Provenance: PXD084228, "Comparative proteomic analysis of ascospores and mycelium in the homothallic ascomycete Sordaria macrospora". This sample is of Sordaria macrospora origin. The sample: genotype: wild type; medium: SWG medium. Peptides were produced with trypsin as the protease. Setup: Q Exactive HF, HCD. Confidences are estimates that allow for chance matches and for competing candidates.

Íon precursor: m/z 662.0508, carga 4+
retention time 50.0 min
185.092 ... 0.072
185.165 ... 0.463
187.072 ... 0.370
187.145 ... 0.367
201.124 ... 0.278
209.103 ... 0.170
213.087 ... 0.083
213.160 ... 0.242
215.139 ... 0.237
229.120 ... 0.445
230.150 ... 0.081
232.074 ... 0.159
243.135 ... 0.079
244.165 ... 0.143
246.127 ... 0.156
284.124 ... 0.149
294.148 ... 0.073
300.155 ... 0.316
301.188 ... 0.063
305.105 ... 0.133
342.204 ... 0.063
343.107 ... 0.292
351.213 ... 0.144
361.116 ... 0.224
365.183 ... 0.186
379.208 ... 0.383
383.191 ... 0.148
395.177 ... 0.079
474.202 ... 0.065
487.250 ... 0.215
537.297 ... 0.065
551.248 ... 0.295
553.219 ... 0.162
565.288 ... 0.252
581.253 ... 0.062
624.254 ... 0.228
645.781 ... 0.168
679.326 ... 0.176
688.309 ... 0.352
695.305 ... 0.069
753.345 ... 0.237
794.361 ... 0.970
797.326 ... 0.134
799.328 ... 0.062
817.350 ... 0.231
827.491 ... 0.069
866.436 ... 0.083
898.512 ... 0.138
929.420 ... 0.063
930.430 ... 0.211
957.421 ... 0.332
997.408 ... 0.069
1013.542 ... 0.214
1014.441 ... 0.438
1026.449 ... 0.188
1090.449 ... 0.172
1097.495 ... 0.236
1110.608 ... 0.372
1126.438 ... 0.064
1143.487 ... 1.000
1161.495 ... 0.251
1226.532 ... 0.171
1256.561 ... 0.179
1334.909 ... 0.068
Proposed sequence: AVAHWNDYGELVEAC[+57.0215]IEHGEAM[+15.9949]K
Reliability: very strong
Modifications: carbamidomethylation on C15 and oxidation on M22; Chemical formula: C114H169N31O38S2; Calculated monoisotopic mass: 2644.1686 Da; Explained intensity: 74%; Cleavages seen: 17 of 22; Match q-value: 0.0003; Source protein: pyridoxal 5'-phosphate synthase (glutamine hydrolyzing) (SMACR_04671, A0A8S8ZUG5); Protein positions: 265-287; Order not shown by the fragments: A1-H4, G19-E20, M22-K23
Peak annotations: 185.17 = internal LV-CO | 187.07 = internal GE | 201.12 = internal VE-CO | 209.10 = internal AH | 213.16 = internal LV | 215.14 = internal EL-CO | 229.12 = internal VE | 230.15 = y2-CH4SO | 232.07 = internal AC[+57.0215] | 243.14 = internal EL | 294.15 = y2 | 300.16 = internal GEL | 301.19 = y3-CH4SO | 342.20 = internal ELV | 343.11 = internal EAC[+57.0215]-H2O | 351.21 = a4 | 361.12 = internal EAC[+57.0215] | 365.18 = y3 | 379.21 = b4 | 474.20 = internal EAC[+57.0215]I | 487.25 = y5-CH4SO | 551.25 = y5 | 565.29 = b5 | 581.25 = y10^2+ | 645.78 = y11^2+ | 679.33 = b6 | 688.31 = y6 | 695.31 = y12^2+ | 794.36 = b7 | 799.33 = y7-H2O | 817.35 = y7 | 866.44 = y8-CH4SO | 929.42 = a8 | 930.43 = y8 | 957.42 = b8 | 997.41 = b9-NH3 | 1014.44 = b9 | 1090.45 = y9 | 1126.44 = b10-NH3 | 1143.49 = b10 | 1161.50 = y10 | 1256.56 = b11